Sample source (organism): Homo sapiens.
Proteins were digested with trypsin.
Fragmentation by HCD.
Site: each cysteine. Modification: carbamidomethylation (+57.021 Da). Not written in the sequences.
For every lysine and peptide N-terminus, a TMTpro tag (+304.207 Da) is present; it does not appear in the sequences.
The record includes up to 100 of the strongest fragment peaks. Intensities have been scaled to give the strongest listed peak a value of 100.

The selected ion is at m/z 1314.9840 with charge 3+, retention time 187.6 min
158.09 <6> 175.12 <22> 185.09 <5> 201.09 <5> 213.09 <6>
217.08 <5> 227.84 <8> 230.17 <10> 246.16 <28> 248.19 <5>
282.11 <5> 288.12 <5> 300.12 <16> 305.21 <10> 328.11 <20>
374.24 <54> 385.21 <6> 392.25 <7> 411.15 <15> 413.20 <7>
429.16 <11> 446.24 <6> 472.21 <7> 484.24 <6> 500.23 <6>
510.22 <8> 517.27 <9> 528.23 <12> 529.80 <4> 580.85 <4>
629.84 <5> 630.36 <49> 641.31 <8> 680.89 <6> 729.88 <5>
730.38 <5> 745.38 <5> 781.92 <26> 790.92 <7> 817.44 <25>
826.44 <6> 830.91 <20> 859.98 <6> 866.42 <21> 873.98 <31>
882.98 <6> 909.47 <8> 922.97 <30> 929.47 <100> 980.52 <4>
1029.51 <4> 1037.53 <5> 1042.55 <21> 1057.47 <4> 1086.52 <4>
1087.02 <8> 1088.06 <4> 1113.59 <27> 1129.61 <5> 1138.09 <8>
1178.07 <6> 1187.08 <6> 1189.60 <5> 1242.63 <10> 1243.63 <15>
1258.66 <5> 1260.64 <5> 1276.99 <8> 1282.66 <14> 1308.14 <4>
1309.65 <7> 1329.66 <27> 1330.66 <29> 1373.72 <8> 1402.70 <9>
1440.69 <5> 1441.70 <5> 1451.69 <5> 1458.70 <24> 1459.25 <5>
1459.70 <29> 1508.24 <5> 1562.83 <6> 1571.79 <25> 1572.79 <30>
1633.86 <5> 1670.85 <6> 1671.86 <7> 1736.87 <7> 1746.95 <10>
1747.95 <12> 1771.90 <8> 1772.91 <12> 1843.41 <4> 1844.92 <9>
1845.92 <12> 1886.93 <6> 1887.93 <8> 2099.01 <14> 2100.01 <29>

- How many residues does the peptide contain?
  The peptide is 32 residues long.

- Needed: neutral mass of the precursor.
  The calculation (m/z − 1.00728) × 3 returns 3941.930 Da.

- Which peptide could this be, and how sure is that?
  S(ph)PGKAEAESDALPDDTVIESEALPSDIAAEAR, 99%

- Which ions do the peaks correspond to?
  {"158.09": "y1-NH3", "175.12": "y1", "185.09": "internal PS", "201.09": "internal AE", "213.09": "internal PD", "217.08": "internal ES", "246.16": "y2", "282.11": "internal PSD-H2O", "288.12": "internal AES", "300.12": "internal PSD", "305.21": "whole tag", "328.11": "internal PDD", "385.21": "internal IAAE", "413.20": "internal LPSD", "429.16": "internal PDDT", "446.24": "y4", "472.21": "b1", "484.24": "internal PSDIA", "517.27": "y5", "528.23": "internal PDDTV", "529.80": "b4²⁺", "580.85": "b6-H3PO4²⁺", "629.84": "b6²⁺", "630.36": "y6", "641.31": "internal PDDTVI", "680.89": "b8-H3PO4²⁺", "729.88": "b8²⁺", "730.38": "b8²⁺ isotope", "745.38": "y7", "781.92": "b10-H3PO4²⁺", "817.44": "b11-H3PO4²⁺", "830.91": "b10²⁺", "866.42": "b11²⁺", "873.98": "b12-H3PO4²⁺", "922.97": "b12²⁺", "929.47": "y9", "1037.53": "b15-H3PO4²⁺", "1042.55": "y10", "1086.52": "b15²⁺", "1087.02": "b15²⁺ isotope", "1088.06": "b16-H3PO4²⁺", "1113.59": "y11", "1178.07": "b17-NH3²⁺", "1242.63": "y12", "1243.63": "y12 isotope", "1258.66": "b6", "1329.66": "y13", "1330.66": "y13 isotope", "1440.69": "y14-H2O", "1441.70": "y14-H2O isotope", "1458.70": "y14", "1459.70": "y14 isotope", "1562.83": "b10-H3PO4", "1571.79": "y15", "1572.79": "y15 isotope", "1633.86": "b11-H3PO4", "1670.85": "y16", "1671.86": "y16 isotope", "1746.95": "b12-H3PO4", "1747.95": "b12-H3PO4 isotope", "1771.90": "y17", "1772.91": "y17 isotope", "1844.92": "b12", "1845.92": "b12 isotope", "1886.93": "y18", "1887.93": "y18 isotope", "2099.01": "y20", "2100.01": "y20 isotope"}

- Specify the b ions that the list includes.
  b1, b4, b6, b8, b10, b11, b12 and b15.